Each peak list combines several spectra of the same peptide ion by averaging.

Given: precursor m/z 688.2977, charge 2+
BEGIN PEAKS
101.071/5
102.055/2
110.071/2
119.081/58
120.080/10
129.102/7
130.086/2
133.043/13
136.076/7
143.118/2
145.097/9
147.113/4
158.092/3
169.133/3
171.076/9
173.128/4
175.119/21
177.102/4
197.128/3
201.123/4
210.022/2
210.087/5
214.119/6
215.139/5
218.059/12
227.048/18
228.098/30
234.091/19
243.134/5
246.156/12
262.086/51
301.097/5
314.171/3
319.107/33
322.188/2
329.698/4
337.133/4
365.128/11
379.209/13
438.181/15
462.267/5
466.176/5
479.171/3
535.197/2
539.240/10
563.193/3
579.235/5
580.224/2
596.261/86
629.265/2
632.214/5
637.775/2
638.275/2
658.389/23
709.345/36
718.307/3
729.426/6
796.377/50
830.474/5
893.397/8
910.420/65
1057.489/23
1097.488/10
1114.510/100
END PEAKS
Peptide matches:
  TC[Carbamidomethyl]GFNSIGC[Carbamidomethyl]GFR (99%)
Modified residues: carbamidomethylation on C2 and carbamidomethylation on C9; Elemental formula: C57H86N18O18S2; Share of listed intensity explained: 71%; From protein: Keratin, type II cuticular Hb3 (KRT83, P78385); Taxon: Homo sapiens; Order taken from the database: none
Peaks accounted for: y10 (1114.510); y5 (596.261); y8 (910.420); b2 (262.086); y7 (796.377); y6 (709.345); b3 (319.107); y9 (1057.489); y1 (175.119); a2 (234.091); a4 (438.181); y3 (379.209); immonium C(cam) (133.043); int. C[Carbamidomethyl]G (218.059); int. C[Carbamidomethyl]GF (365.128); y4 (539.240); immonium F (120.080); y10-NH3 (1097.488); y8-NH3 (893.397); y5-NH3 (579.235); b4 (466.176); b3-H2O (301.097); int. SI-CO (173.128); int. SI (201.123); int. C[Carbamidomethyl]GFN (479.171); b5-NH3 (563.193); y1-NH3 (158.092); y2 (322.188); y11-NH3++ (629.265); b5 (580.224); y11++ 13C (638.275); y11++ (637.775)

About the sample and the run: The sample was prepared from Homo sapiens. Precursors were fragmented using HCD.